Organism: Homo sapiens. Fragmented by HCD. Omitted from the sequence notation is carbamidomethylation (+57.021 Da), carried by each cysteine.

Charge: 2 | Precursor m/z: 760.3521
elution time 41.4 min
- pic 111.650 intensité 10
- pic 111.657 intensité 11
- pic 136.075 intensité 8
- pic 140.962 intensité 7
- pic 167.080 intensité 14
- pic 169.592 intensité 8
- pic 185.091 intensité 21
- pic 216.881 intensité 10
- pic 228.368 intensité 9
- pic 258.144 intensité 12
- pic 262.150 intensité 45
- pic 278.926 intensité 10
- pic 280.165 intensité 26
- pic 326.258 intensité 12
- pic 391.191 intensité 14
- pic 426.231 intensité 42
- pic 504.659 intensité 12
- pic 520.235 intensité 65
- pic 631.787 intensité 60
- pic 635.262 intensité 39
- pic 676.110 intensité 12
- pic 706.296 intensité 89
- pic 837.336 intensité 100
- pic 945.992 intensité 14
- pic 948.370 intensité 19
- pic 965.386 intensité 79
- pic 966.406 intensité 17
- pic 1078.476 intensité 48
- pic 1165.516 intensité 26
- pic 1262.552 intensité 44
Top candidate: SGLPSLQMADEESR, probability 99%
Elemental formula: C61H102N18O25S
Calculated mass: 1518.6984 Da
Precursor mass error: -5.8 ppm
Bond coverage: 10 of 13
Protein: Prolactin (PRL, P01236)
Taxon: Homo sapiens
Neutral mass: 1518.690 Da
Annotated peaks:
ion	m/z
y2+	262.150
y3+	391.191
y4+	520.235
y5+	635.262
y6+	706.296
y7+	837.336
y8+	965.386
y9+	1078.476
y10+	1165.516
y11+	1262.552
y11++	631.787
b3+	258.144
y8-NH3+	948.370
PS-H2O internal	167.080
PS internal	185.091
PSLQ internal	426.231